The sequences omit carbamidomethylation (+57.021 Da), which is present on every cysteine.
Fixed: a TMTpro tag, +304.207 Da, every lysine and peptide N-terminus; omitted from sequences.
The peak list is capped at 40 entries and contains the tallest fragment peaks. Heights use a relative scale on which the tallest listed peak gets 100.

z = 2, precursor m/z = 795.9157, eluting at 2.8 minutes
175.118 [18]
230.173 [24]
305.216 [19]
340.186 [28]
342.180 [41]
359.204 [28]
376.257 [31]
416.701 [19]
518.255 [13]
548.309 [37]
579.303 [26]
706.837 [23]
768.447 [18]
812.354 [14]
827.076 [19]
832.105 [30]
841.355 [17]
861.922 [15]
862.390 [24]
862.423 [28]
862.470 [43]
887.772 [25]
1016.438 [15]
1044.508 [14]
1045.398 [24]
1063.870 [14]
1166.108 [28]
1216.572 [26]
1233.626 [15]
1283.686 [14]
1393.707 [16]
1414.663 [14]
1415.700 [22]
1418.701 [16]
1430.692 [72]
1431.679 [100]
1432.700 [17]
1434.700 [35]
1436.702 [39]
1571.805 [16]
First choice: AGNSCPELVPSR, very likely, 90%
Modifications: only the fixed ones
Molecular formula: C60[13C]7H112N18[15N]2O22S
Error: +0.8 ppm
Explained intensity: 15%
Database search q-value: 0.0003
Species: Homo sapiens
Observed mass: 1589.817 Da
Peak assignments: 175.118 -> y1; 359.204 -> y3; 1044.508 -> y9; 376.257 -> b1; 342.180 -> y3-NH3; 305.216 -> whole tag

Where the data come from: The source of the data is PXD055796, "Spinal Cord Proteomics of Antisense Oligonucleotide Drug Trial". The origin of the sample is Homo sapiens. Recorded for this sample: run type: fraction series; material: spinal cord tissue; extract: high-pH reversed-phase peptide fraction; fraction: 62. For digestion, trypsin was used. Instrument: Orbitrap Astral (fragmentation by HCD).